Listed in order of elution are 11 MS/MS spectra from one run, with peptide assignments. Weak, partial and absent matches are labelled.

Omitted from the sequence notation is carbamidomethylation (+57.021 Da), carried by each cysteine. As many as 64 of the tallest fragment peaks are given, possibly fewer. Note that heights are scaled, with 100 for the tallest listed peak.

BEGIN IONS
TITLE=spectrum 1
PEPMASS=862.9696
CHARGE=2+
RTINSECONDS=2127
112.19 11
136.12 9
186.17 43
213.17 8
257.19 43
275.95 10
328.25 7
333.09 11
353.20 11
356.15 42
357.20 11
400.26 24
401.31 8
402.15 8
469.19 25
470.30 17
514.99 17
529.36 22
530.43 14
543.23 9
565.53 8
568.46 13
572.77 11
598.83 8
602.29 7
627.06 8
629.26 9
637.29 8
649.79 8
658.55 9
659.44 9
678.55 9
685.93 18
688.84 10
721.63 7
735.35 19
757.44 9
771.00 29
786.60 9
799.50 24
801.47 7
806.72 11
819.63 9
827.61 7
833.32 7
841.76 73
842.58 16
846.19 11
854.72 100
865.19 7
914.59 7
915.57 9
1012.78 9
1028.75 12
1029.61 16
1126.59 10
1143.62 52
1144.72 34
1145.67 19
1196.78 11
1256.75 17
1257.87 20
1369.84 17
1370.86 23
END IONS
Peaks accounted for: 186.17 b2, 257.19 b3, 328.25 a4, 356.15 b4, 357.20 b4 M+1, 469.19 b5, 529.36 y5, 565.53 b6-NH3, 598.83 b11++, 658.55 y6, 678.55 b7-H2O, 786.60 y7, 914.59 y8, 1029.61 y9, 1126.59 y10-NH3, 1143.62 y10, 1144.72 y10 M+1, 1196.78 b11, 1256.75 y11, 1369.84 y12
Possible identities: {"NAAVLINN[Deamidated]QKEPVGTR": "45%", "NAAVLINNQ[Deamidated]KEPVGTR": "30%", "NAAVLIN[Deamidated]NQKEPVGTR": "25%"}
Measured neutral mass: 1723.925 Da

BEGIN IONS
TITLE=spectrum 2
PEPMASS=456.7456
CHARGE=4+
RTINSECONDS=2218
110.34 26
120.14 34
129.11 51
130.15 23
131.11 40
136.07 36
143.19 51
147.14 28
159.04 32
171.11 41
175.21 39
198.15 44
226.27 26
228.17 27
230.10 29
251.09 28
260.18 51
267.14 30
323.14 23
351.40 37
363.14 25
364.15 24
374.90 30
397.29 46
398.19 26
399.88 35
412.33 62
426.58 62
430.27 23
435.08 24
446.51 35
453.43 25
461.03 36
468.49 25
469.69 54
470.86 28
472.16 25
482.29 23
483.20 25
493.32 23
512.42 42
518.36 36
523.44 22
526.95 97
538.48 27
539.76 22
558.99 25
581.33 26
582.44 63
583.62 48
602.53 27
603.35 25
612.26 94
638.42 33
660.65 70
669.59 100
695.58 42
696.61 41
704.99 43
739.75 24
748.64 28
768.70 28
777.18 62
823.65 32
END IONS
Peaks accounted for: 129.11 y1-H2O, 143.19 a2, 147.14 y1, 171.11 b2, 260.18 y2, 397.29 y3, 526.95 y9++, 582.44 y5, 612.26 y11++, 669.59 y12++, 695.58 y6, 704.99 y13++, 748.64 y14++, 777.18 y15++, 823.65 y7
Possible identities: {"IGTGSAN[Deamidated]GLNDKLNAHLK": "65%", "IGTGSANGLN[Deamidated]DKLNAHLK": "25%"}
Measured neutral mass: 1822.953 Da

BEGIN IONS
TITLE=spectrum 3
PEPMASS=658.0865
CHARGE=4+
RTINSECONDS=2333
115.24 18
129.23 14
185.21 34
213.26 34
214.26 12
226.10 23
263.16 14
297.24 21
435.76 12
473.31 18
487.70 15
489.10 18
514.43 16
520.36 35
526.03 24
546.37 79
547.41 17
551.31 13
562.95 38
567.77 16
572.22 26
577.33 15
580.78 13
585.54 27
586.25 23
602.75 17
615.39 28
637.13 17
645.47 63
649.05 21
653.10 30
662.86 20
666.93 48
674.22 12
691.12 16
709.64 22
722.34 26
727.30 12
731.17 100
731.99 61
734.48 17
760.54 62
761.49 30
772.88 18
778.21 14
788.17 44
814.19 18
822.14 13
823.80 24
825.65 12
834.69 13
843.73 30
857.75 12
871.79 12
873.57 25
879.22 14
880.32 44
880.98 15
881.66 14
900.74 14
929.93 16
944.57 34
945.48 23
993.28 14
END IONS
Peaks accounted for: 263.16 b2, 520.36 b14+++, 546.37 y5, 547.41 y5 M+1, 562.95 b15+++, 585.54 y11++, 615.39 b6-H2O, 645.47 y6, 666.93 b12++, 731.17 b13++, 760.54 y7, 761.49 y7 M+1, 843.73 b15++, 873.57 y8, 879.22 b16++, 944.57 y9, 945.48 y9 M+1, 993.28 b18++
Possible identities: {"VYK[Carbamyl]GAAHPHEAQQPQALDVGSLNR": "45%", "[Carbamyl]-VYKGAAHPHEAQQPQALDVGSLNR": "25%"}
Measured neutral mass: 2628.317 Da

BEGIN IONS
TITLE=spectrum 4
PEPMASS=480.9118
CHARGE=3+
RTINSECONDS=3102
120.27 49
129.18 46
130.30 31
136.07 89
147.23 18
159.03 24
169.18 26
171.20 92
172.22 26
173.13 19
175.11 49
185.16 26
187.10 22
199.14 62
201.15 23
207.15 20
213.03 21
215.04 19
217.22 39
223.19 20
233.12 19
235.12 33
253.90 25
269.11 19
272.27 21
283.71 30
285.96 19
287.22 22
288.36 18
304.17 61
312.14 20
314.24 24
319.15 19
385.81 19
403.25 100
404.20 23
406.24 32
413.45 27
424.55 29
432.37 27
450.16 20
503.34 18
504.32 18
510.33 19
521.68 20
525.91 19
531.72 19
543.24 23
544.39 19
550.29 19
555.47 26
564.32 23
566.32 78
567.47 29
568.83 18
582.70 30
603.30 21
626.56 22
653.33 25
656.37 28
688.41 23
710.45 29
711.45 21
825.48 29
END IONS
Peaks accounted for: 136.07 immonium Y, 171.20 a2, 175.11 y1, 199.14 b2, 283.71 y4++, 304.17 y2, 403.25 y3, 404.20 y3 M+1, 413.45 y7++, 566.32 y4, 567.47 y4 M+1, 568.83 b11++, 653.33 y5, 710.45 y6, 825.48 y7
Possible identities: {"VVIMTADGSYVER isolated at M+1": "99%"}
Modified residues: none
Theoretical neutral mass: 1438.7126 Da
Measured neutral mass: 1439.714 Da (M+1 peak)

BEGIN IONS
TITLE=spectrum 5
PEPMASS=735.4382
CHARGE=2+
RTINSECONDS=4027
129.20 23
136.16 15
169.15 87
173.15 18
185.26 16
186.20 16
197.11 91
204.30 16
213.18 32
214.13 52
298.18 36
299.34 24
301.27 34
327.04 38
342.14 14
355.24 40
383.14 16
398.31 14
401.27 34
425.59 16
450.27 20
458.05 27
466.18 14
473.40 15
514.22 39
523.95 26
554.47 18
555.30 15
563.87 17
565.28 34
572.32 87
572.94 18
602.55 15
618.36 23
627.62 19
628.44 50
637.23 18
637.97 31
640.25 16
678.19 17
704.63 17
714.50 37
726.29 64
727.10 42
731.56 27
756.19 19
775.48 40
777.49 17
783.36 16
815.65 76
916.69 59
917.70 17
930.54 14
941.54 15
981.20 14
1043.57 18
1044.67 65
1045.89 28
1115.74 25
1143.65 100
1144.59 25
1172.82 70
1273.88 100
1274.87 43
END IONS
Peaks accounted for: 169.15 a2, 197.11 b2, 298.18 b3, 355.24 b4, 398.31 a5, 401.27 y3, 627.62 y5, 714.50 y6, 726.29 p-H2O++, 815.65 y7, 916.69 y8, 917.70 y8 M+1, 1044.67 y9, 1115.74 y10, 1172.82 y11, 1273.88 y12, 1274.87 y12 M+1
Possible identities: {"PVTGAQTTSILLLR": "99%"}
Modified residues: none
Theoretical neutral mass: 1468.8613 Da
Measured neutral mass: 1468.862 Da

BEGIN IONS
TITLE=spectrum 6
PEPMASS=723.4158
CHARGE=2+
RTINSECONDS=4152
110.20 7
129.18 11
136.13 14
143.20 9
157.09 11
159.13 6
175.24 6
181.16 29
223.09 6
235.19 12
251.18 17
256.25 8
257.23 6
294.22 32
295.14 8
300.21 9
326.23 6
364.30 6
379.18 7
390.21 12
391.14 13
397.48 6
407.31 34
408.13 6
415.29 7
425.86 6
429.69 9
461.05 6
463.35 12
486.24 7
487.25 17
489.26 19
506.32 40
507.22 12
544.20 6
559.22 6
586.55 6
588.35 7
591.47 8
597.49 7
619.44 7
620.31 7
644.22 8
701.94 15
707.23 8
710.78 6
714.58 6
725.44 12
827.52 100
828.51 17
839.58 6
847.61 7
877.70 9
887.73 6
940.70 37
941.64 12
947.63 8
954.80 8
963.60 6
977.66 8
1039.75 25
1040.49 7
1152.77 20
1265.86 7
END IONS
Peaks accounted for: 110.20 immonium H, 157.09 y1-H2O, 175.24 y1, 181.16 b1, 256.25 y2-H2O, 294.22 b2, 379.18 a3, 407.31 b3, 408.13 b3 M+1, 487.25 y4, 506.32 b4, 507.22 b4 M+1, 591.47 a5, 619.44 b5, 714.58 p-H2O++, 827.52 y8, 828.51 y8 M+1, 940.70 y9, 1039.75 y10, 1152.77 y11, 1265.86 y12
Possible identities: {"[Carbamyl]-HLLVIPAGDNVVR": "90%"}
Modified residues: carbamylation on the N-terminus
Theoretical neutral mass: 1444.8150 Da
Measured neutral mass: 1444.817 Da

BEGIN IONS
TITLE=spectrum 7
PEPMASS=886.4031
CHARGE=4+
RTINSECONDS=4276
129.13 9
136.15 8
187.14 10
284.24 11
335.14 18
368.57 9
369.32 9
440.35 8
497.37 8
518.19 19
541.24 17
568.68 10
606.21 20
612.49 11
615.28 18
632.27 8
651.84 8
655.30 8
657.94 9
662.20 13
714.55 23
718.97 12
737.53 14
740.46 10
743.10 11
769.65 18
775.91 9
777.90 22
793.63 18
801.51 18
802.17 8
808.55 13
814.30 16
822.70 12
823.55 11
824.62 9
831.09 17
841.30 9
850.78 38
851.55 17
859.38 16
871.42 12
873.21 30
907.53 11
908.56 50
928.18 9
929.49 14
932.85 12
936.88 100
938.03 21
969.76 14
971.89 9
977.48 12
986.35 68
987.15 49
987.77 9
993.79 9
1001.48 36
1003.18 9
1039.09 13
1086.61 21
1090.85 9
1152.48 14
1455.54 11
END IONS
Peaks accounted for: 187.14 b2, 335.14 y2, 518.19 b5, 541.24 y9++, 615.28 b6-NH3, 632.27 b6, 850.78 y15++, 859.38 a9, 908.56 y16++, 936.88 y17++, 986.35 y18++, 1086.61 y20++ or y32+++, 1152.48 y10, 1455.54 b16-NH3
Possible identities: {"EGVTMNPGTAGGGLETVVGN[Deamidated]GCAFLANSHVGHDCR": "80%"}
Measured neutral mass: 3541.583 Da

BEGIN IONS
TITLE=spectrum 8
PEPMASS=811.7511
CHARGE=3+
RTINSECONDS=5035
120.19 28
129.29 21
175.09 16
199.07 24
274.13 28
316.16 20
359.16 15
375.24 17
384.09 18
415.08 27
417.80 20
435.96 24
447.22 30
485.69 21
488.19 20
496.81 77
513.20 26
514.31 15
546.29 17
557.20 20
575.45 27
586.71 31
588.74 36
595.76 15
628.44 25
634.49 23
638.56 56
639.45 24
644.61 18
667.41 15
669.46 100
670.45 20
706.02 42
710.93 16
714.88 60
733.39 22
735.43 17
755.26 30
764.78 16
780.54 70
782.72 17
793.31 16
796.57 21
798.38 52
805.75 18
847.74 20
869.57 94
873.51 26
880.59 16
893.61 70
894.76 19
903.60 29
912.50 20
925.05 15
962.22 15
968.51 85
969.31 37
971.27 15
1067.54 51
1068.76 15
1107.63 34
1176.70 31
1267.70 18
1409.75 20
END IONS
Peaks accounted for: none
Possible identities: not identified
Measured neutral mass: 2432.231 Da

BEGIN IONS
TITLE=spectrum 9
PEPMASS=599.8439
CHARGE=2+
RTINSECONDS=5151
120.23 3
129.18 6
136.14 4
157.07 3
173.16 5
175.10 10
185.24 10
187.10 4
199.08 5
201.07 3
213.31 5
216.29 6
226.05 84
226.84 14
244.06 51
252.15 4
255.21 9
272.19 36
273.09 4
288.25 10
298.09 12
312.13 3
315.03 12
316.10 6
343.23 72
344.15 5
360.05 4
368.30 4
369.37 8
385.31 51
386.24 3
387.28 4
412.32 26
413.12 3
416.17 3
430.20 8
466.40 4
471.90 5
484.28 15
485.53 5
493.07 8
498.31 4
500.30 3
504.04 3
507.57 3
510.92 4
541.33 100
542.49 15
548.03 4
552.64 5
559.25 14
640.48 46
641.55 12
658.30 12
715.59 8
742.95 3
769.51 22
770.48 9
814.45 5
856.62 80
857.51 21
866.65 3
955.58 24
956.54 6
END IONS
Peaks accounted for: 157.07 y1-H2O, 175.10 y1, 216.29 a2, 226.05 b2-H2O, 244.06 b2, 255.21 y2-NH3, 272.19 y2, 343.23 b3, 368.30 y3-NH3, 385.31 y3, 386.24 y3 M+1, 412.32 b4-H2O, 413.12 b4-H2O M+1, 430.20 b4, 466.40 y4-H2O, 484.28 y4, 541.33 y5, 542.49 y5 M+1, 559.25 b5, 640.48 y6, 641.55 y6 M+1, 658.30 b6, 769.51 y7, 770.48 y7 M+1, 814.45 b8, 856.62 y8, 857.51 y8 M+1, 955.58 y9, 956.54 y9 M+1
Possible identities: {"[Carbamyl]-SIVSEVGVLPR": "90%"}
Modified residues: carbamylation on the N-terminus
Theoretical neutral mass: 1197.6717 Da
Measured neutral mass: 1197.673 Da

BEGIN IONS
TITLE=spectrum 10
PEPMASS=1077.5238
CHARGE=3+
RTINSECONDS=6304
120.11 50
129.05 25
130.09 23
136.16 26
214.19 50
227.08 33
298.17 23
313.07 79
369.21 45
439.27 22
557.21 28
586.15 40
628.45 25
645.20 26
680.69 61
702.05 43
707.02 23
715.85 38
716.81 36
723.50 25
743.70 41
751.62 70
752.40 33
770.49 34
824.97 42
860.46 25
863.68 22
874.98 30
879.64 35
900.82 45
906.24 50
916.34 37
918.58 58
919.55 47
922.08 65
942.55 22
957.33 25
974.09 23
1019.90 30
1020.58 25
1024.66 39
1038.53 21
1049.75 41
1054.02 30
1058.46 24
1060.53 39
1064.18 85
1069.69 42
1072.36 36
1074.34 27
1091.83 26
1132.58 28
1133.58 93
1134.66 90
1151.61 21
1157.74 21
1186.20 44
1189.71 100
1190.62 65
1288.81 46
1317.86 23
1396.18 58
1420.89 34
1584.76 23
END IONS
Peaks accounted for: 120.11 immonium F, 136.16 immonium Y, 214.19 b2, 645.20 y12++, 680.69 b12++, 707.02 b13-H2O++, 715.85 b13++, 751.62 b14++, 824.97 b15++, 900.82 y16++, 918.58 y8, 1020.58 b9, 1049.75 y19++, 1091.83 b20-H2O++, 1132.58 y10, 1133.58 b10, 1189.71 y11, 1190.62 y11 M+1, 1288.81 y12
Possible identities: {"[Carbamyl]-GLVEGKYDDLPEAAFYMVGTIEDAQEKAK": "35%"}
Measured neutral mass: 3229.550 Da

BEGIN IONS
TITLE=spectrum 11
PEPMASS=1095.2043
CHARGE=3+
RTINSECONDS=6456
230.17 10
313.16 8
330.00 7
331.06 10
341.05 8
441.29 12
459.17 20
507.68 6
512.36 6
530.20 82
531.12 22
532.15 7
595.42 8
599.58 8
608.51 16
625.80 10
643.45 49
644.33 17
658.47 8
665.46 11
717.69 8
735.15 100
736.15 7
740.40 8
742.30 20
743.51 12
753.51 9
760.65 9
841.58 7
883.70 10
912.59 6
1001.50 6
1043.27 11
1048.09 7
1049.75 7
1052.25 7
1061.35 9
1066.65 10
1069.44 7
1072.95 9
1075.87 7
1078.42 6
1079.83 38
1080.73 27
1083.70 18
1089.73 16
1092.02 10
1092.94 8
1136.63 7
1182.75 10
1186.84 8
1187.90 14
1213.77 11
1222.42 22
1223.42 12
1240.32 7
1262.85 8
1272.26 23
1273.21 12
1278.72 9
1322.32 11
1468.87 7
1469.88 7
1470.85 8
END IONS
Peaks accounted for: 230.17 b2, 313.16 b3-H2O, 331.06 b3, 441.29 b4-H2O, 459.17 b4, 530.20 b5, 531.12 b5 M+1, 595.42 y4, 643.45 b6, 644.33 b6 M+1, 742.30 b7, 753.51 y6, 841.58 b8, 912.59 b9, 1043.27 b20-H2O++, 1052.25 b20++, 1066.65 y9, 1079.83 y19++, 1186.84 y21++, 1222.42 y22++, 1470.85 b15
Possible identities: {"[Carbamyl]-GETQALVVATLGTGEDEQFIDALEGTYKER": "40%"}
Measured neutral mass: 3282.591 Da

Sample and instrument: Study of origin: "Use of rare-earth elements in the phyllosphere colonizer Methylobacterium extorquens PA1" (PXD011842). Sample organism: Methylorubrum extorquens PA1. Conditions of this sample: strain: PA1; material: bacterial cells. The digest was prepared with trypsin. The spectra come from Orbitrap Fusion, and fragmentation was by HCD. Expect fragment mass errors of up to 0.5 m/z.